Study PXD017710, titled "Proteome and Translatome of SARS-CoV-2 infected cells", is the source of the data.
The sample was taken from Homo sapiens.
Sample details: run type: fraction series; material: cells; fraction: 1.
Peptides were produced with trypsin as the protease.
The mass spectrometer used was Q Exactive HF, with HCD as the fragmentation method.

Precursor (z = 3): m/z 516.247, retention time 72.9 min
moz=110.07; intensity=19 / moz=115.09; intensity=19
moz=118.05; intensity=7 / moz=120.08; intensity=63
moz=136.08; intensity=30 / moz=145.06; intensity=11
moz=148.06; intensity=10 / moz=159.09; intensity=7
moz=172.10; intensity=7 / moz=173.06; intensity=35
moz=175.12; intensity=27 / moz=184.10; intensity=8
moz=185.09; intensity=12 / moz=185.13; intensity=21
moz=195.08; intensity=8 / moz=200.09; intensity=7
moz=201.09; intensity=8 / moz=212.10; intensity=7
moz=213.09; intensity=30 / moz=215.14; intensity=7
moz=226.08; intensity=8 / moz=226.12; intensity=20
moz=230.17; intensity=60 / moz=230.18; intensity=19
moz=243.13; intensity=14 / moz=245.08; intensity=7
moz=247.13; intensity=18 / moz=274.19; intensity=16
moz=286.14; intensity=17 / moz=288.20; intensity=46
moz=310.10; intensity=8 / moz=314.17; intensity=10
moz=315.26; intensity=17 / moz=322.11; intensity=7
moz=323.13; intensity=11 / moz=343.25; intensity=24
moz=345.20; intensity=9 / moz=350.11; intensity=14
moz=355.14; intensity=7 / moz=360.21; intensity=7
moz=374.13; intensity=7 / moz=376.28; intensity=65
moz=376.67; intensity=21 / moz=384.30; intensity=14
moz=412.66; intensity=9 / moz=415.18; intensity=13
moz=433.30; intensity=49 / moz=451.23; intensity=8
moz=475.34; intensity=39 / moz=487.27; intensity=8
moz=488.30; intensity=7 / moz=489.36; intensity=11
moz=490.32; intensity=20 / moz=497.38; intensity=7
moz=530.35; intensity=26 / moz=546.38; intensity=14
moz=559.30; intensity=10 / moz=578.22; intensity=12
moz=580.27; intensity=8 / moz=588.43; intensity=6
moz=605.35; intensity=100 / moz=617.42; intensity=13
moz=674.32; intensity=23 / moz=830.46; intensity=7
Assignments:
148.06 → y(1) +E
343.25 → b(1) +[+229.1629]-I
490.32 → b(2) +F
605.35 → b(3) +D
830.46 → b(5) +PQ
245.08 → y(2)-NH3
315.26 → a(1)
120.08 → immonium F
230.17 → intact tag
Peptide matches:
1. [+229.1629]-IFDPQNPDENE (prob. 95%)
PTMs: a TMT 6/10/11-plex tag on the N-terminus
Backbone bonds with an ion: 5 of 10
Protein: Crk-like protein (CRKL, P46109)
Position in protein: 293-303
Precursor neutral mass: 1545.719 Da